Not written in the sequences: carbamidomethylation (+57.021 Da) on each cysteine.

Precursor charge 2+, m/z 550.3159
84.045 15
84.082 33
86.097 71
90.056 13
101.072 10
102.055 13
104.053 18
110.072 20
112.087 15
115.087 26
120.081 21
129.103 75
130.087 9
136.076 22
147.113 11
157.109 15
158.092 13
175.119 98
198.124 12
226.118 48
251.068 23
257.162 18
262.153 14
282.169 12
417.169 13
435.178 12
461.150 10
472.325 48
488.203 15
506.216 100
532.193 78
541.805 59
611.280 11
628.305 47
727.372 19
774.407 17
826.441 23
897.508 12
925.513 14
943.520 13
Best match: RNEIDVVVR
ID confidence: very high, 99%
Modifications: none
Elemental formula: C46H82N16O15
Calculated monoisotopic mass: 1098.6146 Da
Precursor mass error: +2.4 ppm
Backbone bonds with an ion: 5 of 8
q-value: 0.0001
Species: Myxococcus xanthus
Residues the ladder does not order: N2-D5
Ions assigned: y1 175.119, Imm-L/I 86.097, precursor-NH3++ 541.805, y4 472.325, b5 628.305, b7 826.441, b6 727.372, y2-NH3 257.162, y1-H2O 157.109, Imm-R-NH3 112.087, Imm-E-H2O 84.045, b8 925.513, y8 943.520, y1-NH3 158.092, Imm-E 102.055, b5-NH3 611.280

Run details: The sample was prepared from Myxococcus xanthus DK 1622. Recorded for this sample: strain: DK1622 derivative. Proteins were digested with trypsin. The measurements were made on Q Exactive.